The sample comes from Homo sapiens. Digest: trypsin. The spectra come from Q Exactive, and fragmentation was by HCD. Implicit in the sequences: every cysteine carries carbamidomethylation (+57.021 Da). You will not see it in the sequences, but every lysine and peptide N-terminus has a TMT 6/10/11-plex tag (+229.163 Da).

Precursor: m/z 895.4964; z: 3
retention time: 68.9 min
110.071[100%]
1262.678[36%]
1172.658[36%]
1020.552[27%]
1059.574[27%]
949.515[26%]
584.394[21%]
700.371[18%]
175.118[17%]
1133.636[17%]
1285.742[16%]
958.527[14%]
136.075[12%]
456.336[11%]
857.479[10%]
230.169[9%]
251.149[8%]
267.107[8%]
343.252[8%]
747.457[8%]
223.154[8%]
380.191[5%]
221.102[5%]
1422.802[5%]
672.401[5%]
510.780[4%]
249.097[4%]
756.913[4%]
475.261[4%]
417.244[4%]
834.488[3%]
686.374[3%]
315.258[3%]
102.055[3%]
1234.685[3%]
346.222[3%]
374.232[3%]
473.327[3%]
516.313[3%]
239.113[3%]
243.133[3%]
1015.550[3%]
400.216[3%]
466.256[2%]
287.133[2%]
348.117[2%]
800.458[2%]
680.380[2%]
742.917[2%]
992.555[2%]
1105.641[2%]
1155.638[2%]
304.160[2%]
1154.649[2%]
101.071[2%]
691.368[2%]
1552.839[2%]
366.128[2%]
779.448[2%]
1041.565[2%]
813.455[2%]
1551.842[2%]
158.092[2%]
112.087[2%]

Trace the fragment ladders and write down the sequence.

Precursor neutral mass is 2683.467 Da (m/z 895.4964, charge state 3+).

The y series goes from the C-terminus, and its starting value is water plus a proton (19.018):
y1 175.118: +156.100 = R
y2 304.160: +129.042 = E
y3 417.244: +113.084 = L/I
y4 516.313: +99.069 = V
y ion 672.401: +156.088 = a mass that would fit R, or G + V
y ion 800.458: +128.057 = Q
y ion 857.479: +57.021 = G
y ion 958.527: +101.048 = T
y ion 1059.574: +101.047 = T
y ion 1172.658: +113.084 = L/I
y ion 1285.742: +113.084 = L/I
y ion 1422.802: +137.060 = H
y ion 1551.842: +129.040 = E
The last y ion falls 1132.63 short of MH+, which corresponds to unidentified residues

The b-ion series, read from the N-terminus, with a start of 1.007 (one proton):
b1 343.252: +342.245 = L/I with the terminal +229.16
b2 456.336: +113.084 = L/I
b3 584.394: +128.058 = Q
b4 747.457: +163.063 = Y
b5 834.488: +87.031 = S
b6 949.515: +115.027 = D
b7 1020.552: +71.037 = A
b8 1133.636: +113.084 = L/I
b9 1262.678: +129.042 = E

So far the sequence reads LLQYSDALEHLLTTGQ{156.088}VLER, with masses in place of the unread parts. Leu and Ile weigh the same, so both are written L.

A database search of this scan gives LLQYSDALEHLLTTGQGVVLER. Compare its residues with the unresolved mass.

156.088: GV, 156.090 by calculation
Its calculated mass is 2683.475 Da, and the precursor gives 2683.467.

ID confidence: confident
Explained peaks:
110.071 imm H
1262.678 b_9
1172.658 y_11
1020.552 b_7
1059.574 y_10
949.515 b_6
584.394 b_3
700.371 b_10^2
175.118 y_1
1133.636 b_8
1285.742 y_12
958.527 y_9
136.075 imm Y
456.336 b_2
857.479 y_8
230.169 whole tag
251.149 internal HL
267.107 internal EH
343.252 b_1
747.457 b_4
223.154 internal HL-28
380.191 internal LEH
1422.802 y_13
672.401 y_6
249.097 internal EH-18
756.913 b_11^2
417.244 y_3
834.488 b_5
315.258 a_1
102.055 imm E
1234.685 a_9
516.313 y_4
239.113 internal EH-28
243.133 internal LE
400.216 y_3-17
287.133 y_2-17
348.117 internal YSD-18
800.458 y_7
992.555 a_7
1105.641 a_8
1155.638 y_11-17
304.160 y_2
1154.649 y_11-18
101.071 imm Q
691.368 b_10-18^2
1552.839 y_14 isotope
366.128 internal YSD
1041.565 y_10-18
813.455 b_12^2
1551.842 y_14
158.092 y_1-17
112.087 imm R-17